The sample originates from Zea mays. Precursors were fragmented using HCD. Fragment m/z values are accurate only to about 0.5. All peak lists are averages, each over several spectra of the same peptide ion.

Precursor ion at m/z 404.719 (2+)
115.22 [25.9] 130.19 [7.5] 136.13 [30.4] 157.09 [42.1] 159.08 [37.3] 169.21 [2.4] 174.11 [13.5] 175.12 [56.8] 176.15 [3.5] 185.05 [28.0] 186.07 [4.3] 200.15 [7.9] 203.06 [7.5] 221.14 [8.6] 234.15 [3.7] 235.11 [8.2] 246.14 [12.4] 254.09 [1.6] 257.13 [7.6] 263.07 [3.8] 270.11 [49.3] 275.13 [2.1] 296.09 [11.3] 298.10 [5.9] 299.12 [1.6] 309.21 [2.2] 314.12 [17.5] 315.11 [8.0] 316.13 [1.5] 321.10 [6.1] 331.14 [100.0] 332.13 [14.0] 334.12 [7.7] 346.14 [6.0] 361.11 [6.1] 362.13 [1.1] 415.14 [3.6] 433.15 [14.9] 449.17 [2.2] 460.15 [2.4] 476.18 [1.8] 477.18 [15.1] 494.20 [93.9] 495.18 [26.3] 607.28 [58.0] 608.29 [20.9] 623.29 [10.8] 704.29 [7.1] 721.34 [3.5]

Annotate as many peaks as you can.
  136.13 imm(Y)
  157.09 y1-H2O
  174.11 a2
  175.12 y1
  185.05 b2-NH3
  257.13 y2-NH3
  298.10 b3-NH3
  314.12 y3-NH3
  315.11 b3
  331.14 y3
  361.11 y6^2
  460.15 b4-H2O
  476.18 y4-H2O
  477.18 y4-NH3
  494.20 y4
  495.18 y4 isotope
  607.28 y5
  608.29 y5 isotope
  704.29 y6-NH3
  721.34 y6

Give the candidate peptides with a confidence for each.
1. SNLYGVR, probability 0.99

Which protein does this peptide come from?
DNA-directed RNA polymerase subunit alpha (rpoA, P09562), residues 98 to 104.

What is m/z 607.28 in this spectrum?
m/z 607.28 represents y5, namely the last 5 residues (LYGVR), charge 1+.

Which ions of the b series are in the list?
b3.

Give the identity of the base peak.
The peak at m/z 331.14 is y3: the last 3 residues (GVR), charge 1+.